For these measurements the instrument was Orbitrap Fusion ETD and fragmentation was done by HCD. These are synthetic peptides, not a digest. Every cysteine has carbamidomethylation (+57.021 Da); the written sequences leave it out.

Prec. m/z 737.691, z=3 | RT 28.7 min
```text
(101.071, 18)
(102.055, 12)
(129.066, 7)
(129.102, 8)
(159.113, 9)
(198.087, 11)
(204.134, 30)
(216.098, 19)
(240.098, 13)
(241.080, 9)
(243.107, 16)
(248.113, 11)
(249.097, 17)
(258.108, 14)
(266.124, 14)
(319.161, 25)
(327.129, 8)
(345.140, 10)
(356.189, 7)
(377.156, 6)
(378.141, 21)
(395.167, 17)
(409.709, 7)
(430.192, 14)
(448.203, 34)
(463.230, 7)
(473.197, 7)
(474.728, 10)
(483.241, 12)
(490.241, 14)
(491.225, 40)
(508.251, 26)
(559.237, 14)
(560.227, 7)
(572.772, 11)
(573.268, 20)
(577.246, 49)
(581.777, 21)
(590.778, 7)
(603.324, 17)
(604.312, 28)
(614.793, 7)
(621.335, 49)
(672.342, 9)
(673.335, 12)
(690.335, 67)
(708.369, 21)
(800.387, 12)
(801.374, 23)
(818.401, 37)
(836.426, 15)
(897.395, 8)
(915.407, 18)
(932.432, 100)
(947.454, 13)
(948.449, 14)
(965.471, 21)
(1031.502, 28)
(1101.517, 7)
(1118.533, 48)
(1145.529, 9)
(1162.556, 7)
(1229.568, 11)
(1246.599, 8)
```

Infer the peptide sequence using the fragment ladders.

Precursor m/z 737.691, charge 3+, neutral mass 2210.051 Da.

Starting from water plus a proton (19.018), the y series reads from the C-terminus:
y2 204.134: +185.116 = possibly G + K (order not shown)
y3 319.161: +115.027 = D
y4 448.203: +129.042 = E
y5 577.246: +129.043 = E
y6 690.335: +113.089 = L/I
y8 932.432: +242.097 = possibly N + Q (order not shown)
y9 1031.502: +99.070 = V
y10 1118.533: +87.031 = S
y11 1246.599: +128.066 = Q
From the last y ion to the intact peptide (MH+): 964.46 = unidentified residues

The b series is read from the N-terminus and starts from a proton (1.007):
b2 266.124: +265.117 = possibly H + Q (order not shown)
b3 395.167: +129.043 = E
b4 508.251: +113.084 = L/I
b5 621.335: +113.084 = L/I
b6 708.369: +87.034 = S
b7 836.426: +128.057 = Q
b8 965.471: +129.045 = E

Result: <265.117>ELLSQEQSV<242.097>LEED<185.116>, incomplete where a mass is shown. Read L as L or I.

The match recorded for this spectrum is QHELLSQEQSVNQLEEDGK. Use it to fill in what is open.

QH accounts for the 265.117 gap (calc. 265.117).
NQ accounts for the 242.097 gap (calc. 242.102).
GK accounts for the 185.116 gap (calc. 185.116).
Peptide mass: 2210.045 Da (calculated).

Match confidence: secure
Peak annotations: 101.071 a1; 102.055 immonium E; 129.102 y1-H2O; 198.087 b3++; 204.134 y2; 216.098 SQ internal; 240.098 QE-H2O internal; 243.107 NQ internal; 248.113 b2-H2O; 249.097 b2-NH3; 258.108 QE internal; 266.124 b2; 319.161 y3; 327.129 SQE-H2O internal; 345.140 SQE internal; 356.189 NQL internal; 377.156 b3-H2O; 378.141 b3-NH3; 395.167 b3; 430.192 y4-H2O; 448.203 y4; 473.197 SQEQ internal; 474.728 b8-NH3++; 483.241 b8++; 490.241 b4-H2O; 491.225 b4-NH3; 508.251 b4; 559.237 y5-H2O; 560.227 y5-NH3; 577.246 y5; 581.777 b10-H2O++; 590.778 b10++; 603.324 b5-H2O; 604.312 b5-NH3; 614.793 y11-H2O++; 621.335 b5; 690.335 y6; 708.369 b6; 800.387 y7-H2O; 836.426 b7; 915.407 y8-NH3; 932.432 y8; 947.454 b8-H2O; 948.449 b8-NH3; 965.471 b8; 1031.502 y9; 1101.517 y10-NH3; 1118.533 y10; 1162.556 b10-H2O; 1229.568 y11-NH3; 1246.599 y11